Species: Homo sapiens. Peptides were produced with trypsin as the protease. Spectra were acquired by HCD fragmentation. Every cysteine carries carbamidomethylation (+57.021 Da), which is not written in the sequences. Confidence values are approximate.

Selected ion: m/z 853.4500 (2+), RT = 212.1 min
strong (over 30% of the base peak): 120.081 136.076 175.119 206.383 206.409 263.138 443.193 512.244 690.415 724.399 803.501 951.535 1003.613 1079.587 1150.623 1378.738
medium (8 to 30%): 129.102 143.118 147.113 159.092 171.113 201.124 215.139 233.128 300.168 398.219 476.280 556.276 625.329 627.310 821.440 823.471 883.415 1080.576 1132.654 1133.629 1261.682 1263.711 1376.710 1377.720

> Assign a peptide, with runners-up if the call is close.
[+42.0106]-VWDLAQQVVLSSYR (confidence 0.99)

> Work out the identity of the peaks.
ion	m/z
y1	175.12
y4	512.24
y5	625.33
y6	724.40
y7	823.47
y8	951.54
y9	1079.59
y10	1150.62
y11	1263.71
y12	1378.74
b3	443.19
b4	556.28
b5	627.31
b7	883.42
a2	300.17
int LS	201.12
Imm-Y	136.08
Imm-W	159.09

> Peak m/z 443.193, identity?
m/z 443.193 is assigned as b3, that is, the first 3 residues (VWD), charge 1+.